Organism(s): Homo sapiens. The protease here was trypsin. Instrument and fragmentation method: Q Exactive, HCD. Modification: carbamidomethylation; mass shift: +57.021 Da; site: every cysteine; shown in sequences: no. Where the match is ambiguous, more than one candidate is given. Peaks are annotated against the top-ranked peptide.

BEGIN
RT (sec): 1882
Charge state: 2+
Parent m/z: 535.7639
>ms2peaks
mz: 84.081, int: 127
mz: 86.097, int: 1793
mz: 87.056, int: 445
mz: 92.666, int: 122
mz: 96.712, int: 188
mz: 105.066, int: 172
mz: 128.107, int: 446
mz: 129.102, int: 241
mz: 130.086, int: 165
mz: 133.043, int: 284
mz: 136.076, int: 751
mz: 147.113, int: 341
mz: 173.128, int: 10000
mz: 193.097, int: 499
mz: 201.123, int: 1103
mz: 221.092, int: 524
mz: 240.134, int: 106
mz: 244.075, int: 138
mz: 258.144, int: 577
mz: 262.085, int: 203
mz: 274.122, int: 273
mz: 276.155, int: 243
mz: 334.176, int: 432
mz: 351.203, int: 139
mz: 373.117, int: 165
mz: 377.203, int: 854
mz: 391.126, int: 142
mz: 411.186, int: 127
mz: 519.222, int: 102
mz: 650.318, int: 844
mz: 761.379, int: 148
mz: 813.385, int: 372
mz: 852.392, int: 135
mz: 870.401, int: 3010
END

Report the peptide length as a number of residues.
9 residues in total.

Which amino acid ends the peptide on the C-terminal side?
Lysine, written K.

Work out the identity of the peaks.
147.113 y1 +K | 276.155 y2 +E | 377.203 y3 +T | 650.318 y5 +LC | 813.385 y6 +Y | 870.401 y7 +G | 201.123 b2 +SI | 258.144 b3 +G | 129.102 y1-H2O | 130.086 y1-NH3 | 519.222 y4-H2O | 852.392 y7-H2O | 240.134 b3-H2O | 173.128 a2 | 193.097 internal GY-CO | 221.092 internal GY | 244.075 internal CT-H2O | 262.085 internal CT | 274.122 internal LC | 334.176 internal IGY | 373.117 internal CTE-H2O | 391.126 internal CTE | 84.081 immonium K-NH3 | 86.097 immonium L/I | 133.043 immonium C(cam) | 136.076 immonium Y

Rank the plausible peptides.
SIGYLCTEK [99%]

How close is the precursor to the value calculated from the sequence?
Theoretical m/z 535.7630; mass error +1.7 ppm.

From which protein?
Protein LEG1 homolog (LEG1, Q6P5S2), residues 303 to 311.